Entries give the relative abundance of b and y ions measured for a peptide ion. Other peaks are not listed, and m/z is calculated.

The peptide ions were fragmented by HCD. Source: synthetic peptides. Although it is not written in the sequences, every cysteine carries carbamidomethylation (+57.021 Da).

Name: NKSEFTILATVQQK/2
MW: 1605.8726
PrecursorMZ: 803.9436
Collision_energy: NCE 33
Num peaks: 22
147.11 26 y1
243.15 94 b2
275.17 46 y2
330.18 41 b3
403.23 51 y3
459.22 23 b4
467.26 8 b8^2+
502.30 44 y4
603.35 73 y5
606.29 26 b5
674.38 89 y6
707.34 19 b6
746.92 11 y13^2+
787.47 100 y7
820.42 19 b7
900.55 48 y8
933.50 11 b8
1001.60 74 y9
1004.54 13 b9
1148.67 43 y10
1277.71 34 y11
1364.74 80 y12

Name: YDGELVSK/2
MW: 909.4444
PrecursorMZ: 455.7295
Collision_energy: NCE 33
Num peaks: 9
147.11 60 y1
234.14 96 y2
279.10 25 b2
333.21 51 y3
336.12 7 b3
446.30 34 y4
575.34 8 y5
632.36 92 y6
747.39 100 y7

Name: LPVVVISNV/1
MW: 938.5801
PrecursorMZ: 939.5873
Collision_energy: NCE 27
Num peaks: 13
211.14 5 b2
232.13 2 y2
310.21 17 b3
319.16 5 y3
409.28 44 b4
432.25 4 y4
508.35 100 b5
531.31 4 y5
621.43 37 b6
630.38 3 y6
708.47 11 b7
822.51 6 b8
826.50 1 y8

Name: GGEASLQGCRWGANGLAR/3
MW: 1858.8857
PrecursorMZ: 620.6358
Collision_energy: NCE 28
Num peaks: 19
115.05 8 b2
175.12 3 y1
244.09 19 b3
315.13 7 b4
402.16 3 b5
416.26 1 y4
500.78 4 y9^2+
515.25 3 b6
530.30 3 y5
580.79 7 y10^2+
609.30 64 y11^2+
658.36 6 y7
673.33 75 y12^2+
729.87 42 y13^2+
773.39 100 y14^2+
807.88 2 b16^2+
808.91 62 y15^2+
844.44 3 y8
873.43 8 y16^2+

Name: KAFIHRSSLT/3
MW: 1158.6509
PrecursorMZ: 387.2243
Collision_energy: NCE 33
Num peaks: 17
120.07 100 y1
200.14 4 b2
282.16 1 y5^2+
347.21 5 b3
350.69 8 y6^2+
377.23 3 b6^2+
407.23 8 y7^2+
420.75 3 b7^2+
460.29 2 b4
464.26 18 b8^2+
480.77 2 y8^2+
516.29 4 y9^2+
520.80 3 b9^2+
563.31 8 y5
700.37 10 y6
813.46 8 y7
927.52 2 b8

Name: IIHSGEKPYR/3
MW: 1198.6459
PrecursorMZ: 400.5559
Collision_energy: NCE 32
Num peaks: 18
175.12 27 y1
218.12 24 y3^2+
227.18 5 b2
282.17 3 y4^2+
338.18 23 y2
364.23 11 b3
375.20 7 y6^2+
418.72 34 y7^2+
435.24 100 y3
487.25 96 y8^2+
508.29 2 b5
543.79 17 y9^2+
563.33 26 y4
637.33 3 b6
692.37 5 y5
749.39 40 y6
836.43 96 y7
973.48 1 y8

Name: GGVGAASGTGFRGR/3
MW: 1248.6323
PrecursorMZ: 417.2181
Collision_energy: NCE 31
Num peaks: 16
115.05 2 b2
175.12 2 y1
214.12 3 b3
232.14 2 y2
271.14 2 b4
347.19 1 y6^2+
375.70 6 y7^2+
419.22 15 y8^2+
454.74 26 y9^2+
490.26 17 y10^2+
509.76 6 b12^2+
518.77 100 y11^2+
568.30 3 y12^2+
592.33 1 y5
750.40 1 y7
837.43 2 y8

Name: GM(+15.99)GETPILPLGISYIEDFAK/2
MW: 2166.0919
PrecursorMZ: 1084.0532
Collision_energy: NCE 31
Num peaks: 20
147.11 3 y1
205.06 16 b2
218.15 2 y2
262.09 4 b3
365.22 5 y3
391.13 3 b4
480.25 8 y4
492.18 17 b5
609.29 15 y5
676.86 8 y12^2+
702.31 12 b7
722.37 10 y6
733.40 11 y13^2+
815.40 21 b8
885.44 8 y7
972.47 21 y8
1142.57 17 y10
1352.71 100 y12
1465.79 27 y13
1675.93 22 y15

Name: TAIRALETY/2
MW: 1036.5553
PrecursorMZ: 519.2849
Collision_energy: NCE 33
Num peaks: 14
173.09 15 b2
182.08 62 y1
283.13 37 y2
313.70 1 b6^2+
378.22 2 b7^2+
428.75 1 b8^2+
442.28 9 b4
513.31 9 b5
626.40 29 b6
752.39 9 y6
755.44 100 b7
856.49 32 b8
865.48 25 y7
936.51 5 y8

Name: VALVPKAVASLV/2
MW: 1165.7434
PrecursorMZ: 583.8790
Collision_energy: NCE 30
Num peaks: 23
118.09 21 y1
171.11 49 b2
231.17 25 y2
284.20 100 b3
318.20 3 y3
383.27 26 b4
389.24 1 y4
392.75 8 y8^2+
425.28 1 b9^2+
468.80 2 b10^2+
480.32 1 b5
488.31 1 y5
608.41 2 b6
679.45 7 b7
687.44 1 y7
778.52 6 b8
784.49 76 y8
849.56 9 b9
883.56 11 y9
936.59 23 b10
996.65 9 y10
1049.67 5 b11
1067.68 3 y11

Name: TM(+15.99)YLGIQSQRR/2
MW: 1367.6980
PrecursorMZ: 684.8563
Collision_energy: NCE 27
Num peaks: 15
175.12 100 y1
249.09 60 b2
394.23 11 y6^2+
412.15 60 b3
422.74 15 y7^2+
479.28 10 y8^2+
525.24 16 b4
546.31 11 y4
560.81 48 y9^2+
582.26 11 b5
674.37 23 y5
823.40 10 b7
844.47 23 y7
957.56 10 y8
1194.59 24 b10

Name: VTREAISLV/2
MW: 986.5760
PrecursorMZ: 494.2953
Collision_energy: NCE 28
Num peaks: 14
118.09 27 y1
201.12 18 b2
231.17 19 y2
318.20 3 y3
357.22 2 b3
379.21 8 b7^2+
435.76 3 b8^2+
486.27 2 b4
557.30 11 b5
670.39 37 b6
757.42 100 b7
787.47 2 y7
870.50 59 b8
888.51 3 y8

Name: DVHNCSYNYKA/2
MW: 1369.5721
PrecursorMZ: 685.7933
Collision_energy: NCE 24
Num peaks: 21
215.10 2 b2
218.15 24 y2
352.16 28 b3
381.21 9 y3
466.20 8 b4
495.26 6 y4
495.69 3 b8^2+
577.22 5 b9^2+
578.75 100 y9^2+
626.24 6 b5
628.28 35 y10^2+
641.27 8 b10^2+
658.32 4 y5
713.27 7 b6
745.35 5 y6
876.33 8 b7
905.38 9 y7
990.37 24 b8
1019.43 25 y8
1153.44 33 b9
1156.48 5 y9